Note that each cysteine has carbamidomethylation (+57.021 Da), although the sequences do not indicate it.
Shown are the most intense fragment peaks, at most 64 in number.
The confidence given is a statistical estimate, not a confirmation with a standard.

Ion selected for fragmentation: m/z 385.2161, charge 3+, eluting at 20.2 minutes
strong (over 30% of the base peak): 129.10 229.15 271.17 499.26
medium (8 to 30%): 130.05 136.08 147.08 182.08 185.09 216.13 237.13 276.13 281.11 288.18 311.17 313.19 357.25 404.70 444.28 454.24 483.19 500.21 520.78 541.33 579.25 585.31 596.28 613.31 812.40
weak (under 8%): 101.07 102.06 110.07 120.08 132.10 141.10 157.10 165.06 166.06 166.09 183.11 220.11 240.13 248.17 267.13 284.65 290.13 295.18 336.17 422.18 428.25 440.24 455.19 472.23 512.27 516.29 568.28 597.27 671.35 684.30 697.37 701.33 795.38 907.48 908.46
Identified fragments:
y1: 132.10
y2: 229.15
y3: 357.25
y4: 444.28
y5: 541.33
y5^2: 271.17
y9^2: 520.78
b4: 499.26
b5: 613.31
y9-NH3^2: 512.27
b5-NH3: 596.28
b8-H2O: 907.48
b8-NH3: 908.46
b8-H2O^2: 454.24
a5: 585.31
int. PS-CO: 157.10
int. PS: 185.09
int. SK: 216.13
int. PSK-H2O: 295.18
int. PSK: 313.19
Candidates, best first:
* LDRNNPSKPL	99%
PTMs: none
Elemental formula: C49H84N16O16
Mass error: +1.2 ppm
Backbone bonds with an ion: 7 of 9
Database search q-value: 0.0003
Observed mass: 1152.626 Da

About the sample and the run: Sampled organism(s): Homo sapiens. Sample details: material: prefrontal cortex, sarkosyl-insoluble filament extract; clinical group: FTLD-TDP type C; extract: sarkosyl-insoluble, chymotrypsin digest; fraction: 2. The protease here was chymotrypsin. Measured on Q Exactive Plus (HCD).